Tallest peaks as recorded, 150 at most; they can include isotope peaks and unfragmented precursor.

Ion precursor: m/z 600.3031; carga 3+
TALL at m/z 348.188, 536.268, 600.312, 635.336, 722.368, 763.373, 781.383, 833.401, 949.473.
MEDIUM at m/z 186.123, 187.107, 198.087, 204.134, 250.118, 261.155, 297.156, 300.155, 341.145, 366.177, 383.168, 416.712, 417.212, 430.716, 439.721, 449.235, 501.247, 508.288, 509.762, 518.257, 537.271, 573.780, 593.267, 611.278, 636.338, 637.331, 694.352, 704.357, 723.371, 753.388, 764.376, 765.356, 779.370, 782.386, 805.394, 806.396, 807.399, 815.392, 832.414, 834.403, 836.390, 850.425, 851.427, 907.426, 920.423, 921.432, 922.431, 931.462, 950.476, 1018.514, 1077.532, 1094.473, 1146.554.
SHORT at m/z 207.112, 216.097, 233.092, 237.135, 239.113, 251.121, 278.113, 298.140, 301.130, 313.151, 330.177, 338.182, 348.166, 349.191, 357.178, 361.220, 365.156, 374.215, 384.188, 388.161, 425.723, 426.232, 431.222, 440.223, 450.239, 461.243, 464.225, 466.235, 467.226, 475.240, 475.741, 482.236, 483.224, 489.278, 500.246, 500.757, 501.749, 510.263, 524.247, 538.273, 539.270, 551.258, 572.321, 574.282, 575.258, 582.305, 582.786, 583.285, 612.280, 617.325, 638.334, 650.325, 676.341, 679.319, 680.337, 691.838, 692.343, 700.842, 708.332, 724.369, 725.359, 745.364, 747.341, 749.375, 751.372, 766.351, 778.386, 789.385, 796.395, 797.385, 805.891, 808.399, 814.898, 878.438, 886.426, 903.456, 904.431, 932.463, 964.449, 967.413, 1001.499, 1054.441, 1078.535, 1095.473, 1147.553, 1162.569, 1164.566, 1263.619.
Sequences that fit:
1) GIEVHTGSPAQSVSTSGGK: 99%
Modified residues: none
Formula: C74H123N23O29
Precursor mass error: +1.0 ppm
Explained intensity: 72%
Cleavages seen: 15 of 18
Taxon: Chlorobaculum tepidum
Peak assignments: 186.123 y2-H2O | 187.107 y2-NH3 | 198.087 internal QS-H2O | 204.134 y2 | 216.097 internal QS | 237.135 internal VH | 239.113 internal HT | 261.155 y3 | 297.156 internal PAQ | 300.155 b3 | 313.151 internal GSPA | 330.177 y4-H2O | 338.182 internal VHT | 348.166 internal EVH-H2O | 348.188 y4 | 349.191 y4 isotope | 366.177 internal EVH | 383.168 internal HTGS | 384.188 internal SPAQ | 416.712 y9-H2O++ | 417.212 y9-H2O++ isotope | 430.716 b9-H2O++ | 431.222 b9-H2O++ isotope | 439.721 b9++ | 440.223 b9++ isotope | 449.235 y5 | 450.239 y5 isotope | 466.235 b10-H2O++ | 467.226 internal EVHT | 475.240 b10++ | 475.741 b10++ isotope | 500.757 y11-H2O++ | 501.247 y11-NH3++ | 501.749 y11-NH3++ isotope | 509.762 y11++ | 510.263 y11++ isotope | 518.257 y6-H2O | 536.268 y6 | 537.271 y6 isotope | 538.273 y6 2nd isotope | 539.270 b11++ | 573.780 b12-H2O++ | 574.282 b12-H2O++ isotope | 582.786 b12++ | 583.285 b12++ isotope | 617.325 y7-H2O | 635.336 y7 | 636.338 y7 isotope | 637.331 b6 | 638.334 b6 isotope | 676.341 b7-H2O | 691.838 y15-H2O++ | 692.343 y15-H2O++ isotope | 694.352 b7 | 700.842 y15++ | 704.357 y8-H2O | 722.368 y8 | 723.371 y8 isotope | 724.369 y8 2nd isotope | 753.388 a8 | 763.373 b8-H2O | 764.376 b8-H2O isotope | 781.383 b8 | 782.386 b8 isotope | 789.385 b17-H2O++ | 814.898 y17++ | 832.414 y9-H2O | 833.401 y9-NH3 | 834.403 y9-NH3 isotope | 850.425 y9 | 851.427 y9 isotope | 878.438 b9 | 903.456 y10-H2O | 904.431 y10-NH3 | 931.462 b10-H2O | 932.463 b10-H2O isotope | 949.473 b10 | 950.476 b10 isotope | 1018.514 y11 | 1077.532 b11 | 1078.535 b11 isotope | 1146.554 b12-H2O | 1147.553 b12-H2O isotope | 1162.569 y13 | 1164.566 b12

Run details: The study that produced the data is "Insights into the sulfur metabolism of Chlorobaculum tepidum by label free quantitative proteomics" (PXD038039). Derived from Chlorobaculum tepidum TLS. Experimental condition: material: whole cell lysate; time: 40 hours post incubation. The protease used was trypsin. Which fragmentation method? HCD.